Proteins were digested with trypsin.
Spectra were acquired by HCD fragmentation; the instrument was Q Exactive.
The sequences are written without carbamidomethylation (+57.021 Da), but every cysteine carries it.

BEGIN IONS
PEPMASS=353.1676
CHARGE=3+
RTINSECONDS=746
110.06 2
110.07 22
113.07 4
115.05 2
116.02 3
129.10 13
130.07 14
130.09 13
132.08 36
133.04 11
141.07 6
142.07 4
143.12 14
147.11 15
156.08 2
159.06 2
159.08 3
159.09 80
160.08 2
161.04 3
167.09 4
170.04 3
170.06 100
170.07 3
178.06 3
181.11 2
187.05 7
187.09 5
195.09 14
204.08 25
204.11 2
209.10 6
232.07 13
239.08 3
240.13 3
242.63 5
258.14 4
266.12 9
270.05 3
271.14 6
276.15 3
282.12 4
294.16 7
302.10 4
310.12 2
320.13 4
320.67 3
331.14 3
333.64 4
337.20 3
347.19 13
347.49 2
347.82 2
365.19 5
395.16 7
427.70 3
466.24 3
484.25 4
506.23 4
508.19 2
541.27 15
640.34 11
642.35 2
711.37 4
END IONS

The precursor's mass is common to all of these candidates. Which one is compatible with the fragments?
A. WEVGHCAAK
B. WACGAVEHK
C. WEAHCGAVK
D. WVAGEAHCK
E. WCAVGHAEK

Candidate E, WCAVGHAEK.

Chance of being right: 0.99
Peak annotations: 159.09 [Imm-W] | 110.07 [Imm-H] | 541.27 [y5] | 147.11 [y1] | 130.09 [y1-17] | 347.19 [y3] | 129.10 [y1-18] | 133.04 [Imm-C(cam)] | 640.34 [y6] | 266.12 [internal GHA] | 395.16 [internal GHAE] | 294.16 [internal VGH] | 271.14 [y5(2+)] | 365.19 [internal AVGH] | 242.63 [y4(2+)] | 258.14 [y2-18] | 484.25 [y4] | 711.37 [y7] | 320.67 [y6(2+)] | 276.15 [y2] | 466.24 [y4-18] | 427.70 [y8-17(2+)] | 331.14 [internal CAV] | 347.82 [precursor-17(3+) isotope] | 347.49 [precursor-17(3+)]